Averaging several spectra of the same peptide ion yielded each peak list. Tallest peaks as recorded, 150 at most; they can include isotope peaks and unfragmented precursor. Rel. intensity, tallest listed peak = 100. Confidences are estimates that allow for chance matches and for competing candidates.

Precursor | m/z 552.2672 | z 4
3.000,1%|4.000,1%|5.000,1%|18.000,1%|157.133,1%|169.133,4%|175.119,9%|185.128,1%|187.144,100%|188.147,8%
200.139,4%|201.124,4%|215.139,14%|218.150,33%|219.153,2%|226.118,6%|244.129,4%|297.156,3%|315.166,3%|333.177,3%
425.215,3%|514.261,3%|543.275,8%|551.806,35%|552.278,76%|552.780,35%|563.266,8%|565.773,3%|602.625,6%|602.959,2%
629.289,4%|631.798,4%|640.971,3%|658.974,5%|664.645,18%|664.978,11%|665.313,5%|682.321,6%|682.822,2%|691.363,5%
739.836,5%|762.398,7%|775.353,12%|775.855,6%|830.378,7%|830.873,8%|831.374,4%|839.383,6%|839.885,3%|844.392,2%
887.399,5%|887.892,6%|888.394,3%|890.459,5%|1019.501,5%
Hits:
1. TIADKQADTN[Deamidated]QEQAKTEDAK | very strong
Chemical formula: C89H148N26O39 | Protein match: Sec-independent protein translocase protein TatA (tatA, P69428) | Protein's organism: Escherichia coli | Order not fixed by the main ion series: T1-I2, N10-Q11, T16-E17, A19-K20
Peak labels: 187.144 is a2+; 218.150 is y2+; 664.645 is y18+++; 215.139 is b2+; 775.353 is y14++; 664.978 is y18+++ iso1; 188.147 is a2+ iso1; 830.873 is y15-NH3++; 563.266 is y5+; 762.398 is y7+; 830.378 is y15-H2O++; 602.625 is y16+++; 775.855 is y14++ iso1; 839.383 is y15++; 682.321 is y12++; 739.836 is y13++; 665.313 is y18+++ iso2; 890.459 is y8+; 1019.501 is y9+; 691.363 is y6+; 200.139 is y2-H2O+; 244.129 is int DK; 831.374 is y15-NH3++ iso1; 631.798 is y11++; 201.124 is y2-NH3+; 315.166 is y3-H2O+; 565.773 is y10-NH3++; 640.971 is y17+++; 333.177 is y3+; 839.885 is y15++ iso1; 219.153 is y2+ iso1; 602.959 is y16+++ iso1; 682.822 is y12++ iso1; 157.133 is int IA-CO; 185.128 is int IA

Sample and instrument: Source species: Escherichia coli. The peptide ions were fragmented by HCD.